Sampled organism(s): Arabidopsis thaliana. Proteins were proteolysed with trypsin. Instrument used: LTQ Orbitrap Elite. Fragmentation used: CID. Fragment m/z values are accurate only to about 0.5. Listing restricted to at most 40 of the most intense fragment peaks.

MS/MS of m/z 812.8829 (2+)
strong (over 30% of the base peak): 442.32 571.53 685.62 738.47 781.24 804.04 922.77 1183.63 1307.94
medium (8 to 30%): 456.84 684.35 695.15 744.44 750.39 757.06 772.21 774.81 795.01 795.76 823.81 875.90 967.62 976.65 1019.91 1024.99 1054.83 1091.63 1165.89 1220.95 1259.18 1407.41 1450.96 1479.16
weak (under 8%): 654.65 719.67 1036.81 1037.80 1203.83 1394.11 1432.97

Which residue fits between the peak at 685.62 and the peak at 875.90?
The spacing comes out at 190.28. That corresponds to tryptophan (W) with oxidation to kynurenine, residue mass 190.07.

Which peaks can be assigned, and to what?
y_4 = 442.32, y_5 +E = 571.53, y_6 +N = 685.62, y_7 +W(kyn) = 875.90, y_8 +T = 976.65, y_9 +D = 1091.63, y_10 +E = 1220.95, y_11 +S = 1307.94, y_11 2+ = 654.65, b_7 = 750.39, b_9 +W(kyn)N = 1054.83, b_10 +E = 1183.63, b_12 +PL = 1394.11, b_13 +G = 1450.96, y_10-NH3 = 1203.83, y_12-H2O 2+ = 695.15, b_8-H2O = 922.77, b_9-H2O = 1036.81, b_10-H2O = 1165.89, b_13-H2O = 1432.97, prec-H2O 2+ = 804.04

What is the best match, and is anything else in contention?
FAVSEDTW(kyn)NEPLGR
Assignment confidence: 0.90

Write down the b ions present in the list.
b7, b9, b10, b12 and b13.